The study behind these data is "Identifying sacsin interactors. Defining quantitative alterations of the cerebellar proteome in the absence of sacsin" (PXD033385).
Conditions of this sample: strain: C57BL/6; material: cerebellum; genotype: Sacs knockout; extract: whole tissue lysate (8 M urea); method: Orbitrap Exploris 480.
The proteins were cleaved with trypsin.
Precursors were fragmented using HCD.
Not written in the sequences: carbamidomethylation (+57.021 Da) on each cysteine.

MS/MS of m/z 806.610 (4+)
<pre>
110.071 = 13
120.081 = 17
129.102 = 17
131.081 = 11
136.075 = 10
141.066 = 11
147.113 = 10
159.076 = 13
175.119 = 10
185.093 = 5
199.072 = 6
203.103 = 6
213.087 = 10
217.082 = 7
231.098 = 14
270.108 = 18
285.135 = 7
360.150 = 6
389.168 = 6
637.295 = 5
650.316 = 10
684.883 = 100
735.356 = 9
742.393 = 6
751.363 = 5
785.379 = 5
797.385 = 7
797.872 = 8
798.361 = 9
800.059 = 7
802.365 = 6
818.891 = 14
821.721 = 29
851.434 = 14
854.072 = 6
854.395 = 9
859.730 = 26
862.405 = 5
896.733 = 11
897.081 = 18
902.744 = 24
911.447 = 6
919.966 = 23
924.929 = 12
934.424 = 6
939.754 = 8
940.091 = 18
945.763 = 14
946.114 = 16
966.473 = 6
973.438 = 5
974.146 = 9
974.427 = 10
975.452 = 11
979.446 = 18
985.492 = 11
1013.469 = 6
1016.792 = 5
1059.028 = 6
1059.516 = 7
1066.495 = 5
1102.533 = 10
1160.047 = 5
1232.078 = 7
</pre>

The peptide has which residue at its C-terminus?
Arginine (R)

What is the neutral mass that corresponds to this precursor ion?
3222.411 Da, obtained as 4 × (m/z − 1.00728).

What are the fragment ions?
684.88 y11²⁺
821.72 y21³⁺
859.73 y22³⁺
902.74 y23³⁺
919.97 y15²⁺
979.45 y25³⁺
270.11 b3-H2O
120.08 F immonium
231.10 ET internal
851.43 y14²⁺
945.76 y24³⁺
159.08 b2
110.07 H immonium
141.07 b2-H2O
985.49 y16²⁺
131.08 a2
1102.53 y18²⁺
213.09 DP internal
175.12 y1
735.36 y18³⁺
1232.08 y21²⁺
217.08 SE internal
199.07 SE-H2O internal
203.10 ET-CO internal
389.17 b4
802.37 parent-NH3⁴⁺
1059.03 y17²⁺
911.45 y15-NH3²⁺
742.39 y12²⁺
185.09 DP-CO internal
1160.05 y19²⁺

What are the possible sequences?
ASETEENGSDSFMHSMDPQLERQVETIR
How sure: 99%

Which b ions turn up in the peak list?
b2 and b4.

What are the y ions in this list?
y1, y11, y12, y14, y15, y16, y17, y18, y19, y21, y22, y23, y24 and y25.

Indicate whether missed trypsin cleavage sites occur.
missed=1; after R22.

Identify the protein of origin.
Dynamin-1 (DNM1, Q05193, Homo sapiens), residues 636 to 663; the same sequence is also encoded elsewhere (other genes: 1).